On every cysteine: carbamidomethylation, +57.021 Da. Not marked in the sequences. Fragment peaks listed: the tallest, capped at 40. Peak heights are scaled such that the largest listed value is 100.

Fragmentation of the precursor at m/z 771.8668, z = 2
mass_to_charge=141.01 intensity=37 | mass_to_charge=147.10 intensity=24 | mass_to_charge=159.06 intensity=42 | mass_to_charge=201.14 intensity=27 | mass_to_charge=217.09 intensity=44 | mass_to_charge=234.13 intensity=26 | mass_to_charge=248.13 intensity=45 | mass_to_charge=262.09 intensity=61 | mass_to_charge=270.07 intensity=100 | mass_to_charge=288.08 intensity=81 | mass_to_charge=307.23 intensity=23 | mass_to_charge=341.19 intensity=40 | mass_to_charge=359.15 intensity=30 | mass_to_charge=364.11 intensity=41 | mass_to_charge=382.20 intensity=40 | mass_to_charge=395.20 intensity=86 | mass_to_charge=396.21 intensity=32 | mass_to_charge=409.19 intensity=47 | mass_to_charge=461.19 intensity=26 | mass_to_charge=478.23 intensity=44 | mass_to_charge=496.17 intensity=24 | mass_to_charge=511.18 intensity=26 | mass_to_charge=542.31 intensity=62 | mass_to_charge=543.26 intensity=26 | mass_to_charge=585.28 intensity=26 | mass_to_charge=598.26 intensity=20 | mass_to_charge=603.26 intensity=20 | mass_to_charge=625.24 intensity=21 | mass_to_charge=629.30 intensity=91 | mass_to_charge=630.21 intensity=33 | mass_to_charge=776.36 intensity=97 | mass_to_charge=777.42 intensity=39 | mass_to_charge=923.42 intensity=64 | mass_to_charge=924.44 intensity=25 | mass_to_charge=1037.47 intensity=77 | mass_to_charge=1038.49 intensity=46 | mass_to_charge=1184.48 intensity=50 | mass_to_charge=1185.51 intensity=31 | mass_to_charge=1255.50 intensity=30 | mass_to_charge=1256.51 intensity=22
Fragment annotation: 147.10 (y1+ +K), 248.13 (y2+ +T), 395.20 (y3+ +F), 542.31 (y4+ +F), 629.30 (y5+ +S), 776.36 (y6+ +F), 923.42 (y7+ +F), 1037.47 (y8+ +N), 1184.48 (y9+ +F), 1255.50 (y10+ +A), 159.06 (b2+ +AS), 288.08 (b3+ +E), 359.15 (b4+ +A), 141.01 (b2-H2O+), 270.07 (b3-H2O+), 341.19 (b4-H2O+), 603.26 (b6-NH3+), 478.23 (a5+), 396.21 (y3+ isotope), 543.26 (y4+ isotope), 630.21 (y5+ isotope), 777.42 (y6+ isotope), 924.44 (y7+ isotope), 1038.49 (y8+ isotope), 1185.51 (y9+ isotope), 1256.51 (y10+ isotope)
Suggested sequence: ASEAFNFFSFFTK [99%]
Molecular formula: C76H99N15O20 | Precursor error: -0.0 ppm | Bonds covered: 11 of 12 | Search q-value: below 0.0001 | Source protein: Peptidase M14, carboxypeptidase A (Tery_2921, Q110I7) | Residues: 509-521 | Measured neutral mass: 1541.719 Da

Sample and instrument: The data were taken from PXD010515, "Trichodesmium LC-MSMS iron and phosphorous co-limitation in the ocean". In terms of species, the sample is from Trichodesmium erythraeum IMS101. Protein cleavage by trypsin. Measurements were performed with Orbitrap Fusion as the instrument. Fragment masses are of low resolution, good to about 0.5 m/z.